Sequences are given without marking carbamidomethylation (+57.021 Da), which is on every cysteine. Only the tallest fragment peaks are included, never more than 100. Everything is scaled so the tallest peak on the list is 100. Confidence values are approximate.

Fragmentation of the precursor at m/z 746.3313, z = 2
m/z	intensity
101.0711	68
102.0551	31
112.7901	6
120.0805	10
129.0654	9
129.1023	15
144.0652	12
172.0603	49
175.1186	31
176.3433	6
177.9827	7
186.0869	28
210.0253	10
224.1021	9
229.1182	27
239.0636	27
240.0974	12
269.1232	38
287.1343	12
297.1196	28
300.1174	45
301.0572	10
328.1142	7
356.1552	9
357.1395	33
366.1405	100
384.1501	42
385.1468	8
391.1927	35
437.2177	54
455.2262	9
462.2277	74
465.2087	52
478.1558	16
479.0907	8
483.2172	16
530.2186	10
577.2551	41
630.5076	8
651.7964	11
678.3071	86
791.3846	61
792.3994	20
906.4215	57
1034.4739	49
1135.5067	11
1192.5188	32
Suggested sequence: (ac)-EQGTQDITDASER, 99%
Mods: acetylation on the N-terminus
Calculated monoisotopic mass: 1490.6485 Da
Mass error: -0.3 ppm
Taxon: Homo sapiens
Measured neutral mass: 1490.648 Da
Residues whose order the peaks leave open: S11-E12
Peak identities:
101.0711: Imm-Q
102.0551: Imm-E
144.0652: a1
172.0603: b1
175.1186: y1
186.0869: int QG
229.1182: int DI
287.1343: y2-NH3
300.1174: b2
357.1395: b3
391.1927: y3
462.2277: y4
577.2551: y5
651.7964: y12-H2O^2+
678.3071: y6
791.3846: y7
906.4215: y8
1034.4739: y9
1135.5067: y10

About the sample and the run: Species of origin: Homo sapiens. Conditions of this sample: run type: fraction series; material: post-mortem brain tissue; clinical group: dementia; fraction: ERLIC fraction 22. MS/MS fragmentation: HCD.